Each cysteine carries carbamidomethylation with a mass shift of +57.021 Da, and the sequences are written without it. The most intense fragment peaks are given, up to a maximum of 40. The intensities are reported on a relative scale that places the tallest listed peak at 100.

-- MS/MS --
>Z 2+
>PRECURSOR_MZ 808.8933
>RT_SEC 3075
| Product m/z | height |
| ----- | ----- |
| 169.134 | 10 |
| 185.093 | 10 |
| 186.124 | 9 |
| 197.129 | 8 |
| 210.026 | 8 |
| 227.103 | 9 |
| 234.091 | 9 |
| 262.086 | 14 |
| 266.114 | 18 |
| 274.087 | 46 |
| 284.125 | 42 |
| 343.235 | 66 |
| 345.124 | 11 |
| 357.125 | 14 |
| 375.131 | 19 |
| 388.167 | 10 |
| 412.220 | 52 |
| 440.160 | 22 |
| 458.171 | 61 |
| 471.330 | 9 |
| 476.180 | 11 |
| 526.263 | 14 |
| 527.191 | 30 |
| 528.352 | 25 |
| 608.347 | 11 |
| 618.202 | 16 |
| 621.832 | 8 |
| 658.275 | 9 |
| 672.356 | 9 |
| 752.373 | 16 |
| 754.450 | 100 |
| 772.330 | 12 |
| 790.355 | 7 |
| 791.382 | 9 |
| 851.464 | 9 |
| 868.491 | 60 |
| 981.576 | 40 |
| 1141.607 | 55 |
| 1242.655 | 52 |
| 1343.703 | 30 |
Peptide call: (ac)-ACTTCLNPEGKPVK
Reliability: 99%
Next best: n/a
Modified residues: acetylation on the N-terminus
Chemical formula: C67H113N19O23S2
Monoisotopic mass: 1615.7698 Da
Precursor mass error: +1.4 ppm
Intensity explained: 85%
Bonds covered: 10 of 13
Protein match: fumarate hydratase (A0A8R2M2L1)
Protein positions: 2-15
Protein's organism: Bombyx mori
Neutral mass: 1615.772 Da
Residues the ladder does not order: P8-E9, P12-K14
Fragment ions: 754.450 [y7] | 343.235 [y3] | 458.171 [b4-H2O] | 868.491 [y8] | 1141.607 [y10] | 412.220 [internal PEGK] | 1242.655 [y11] | 274.087 [b2] | 284.125 [internal PEG] | 981.576 [y9] | 1343.703 [y12] | 528.352 [y5] | 375.131 [b3] | 266.114 [internal PEG-H2O] | 618.202 [b5-H2O] | 752.373 [y13^2+] | 262.086 [internal CT] | 357.125 [b3-H2O] | 476.180 [b4] | 388.167 [internal CLN] | 169.134 [internal PV-CO] | 227.103 [internal PE] | 471.330 [y4] | 186.124 [internal GK] | 851.464 [y8-NH3] | 234.091 [internal CT-CO] | 672.356 [y12^2+] | 197.129 [internal PV] | 621.832 [y11^2+]

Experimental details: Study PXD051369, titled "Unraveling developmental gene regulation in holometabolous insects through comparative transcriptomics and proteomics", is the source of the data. organism=Bombyx mori. Sample conditions: material: whole animal; time: pupa, day 3 post-pupation; stage: pupa. Enzymatic digestion was performed using trypsin. Fragment spectra were generated by HCD and measured on Orbitrap Exploris 480.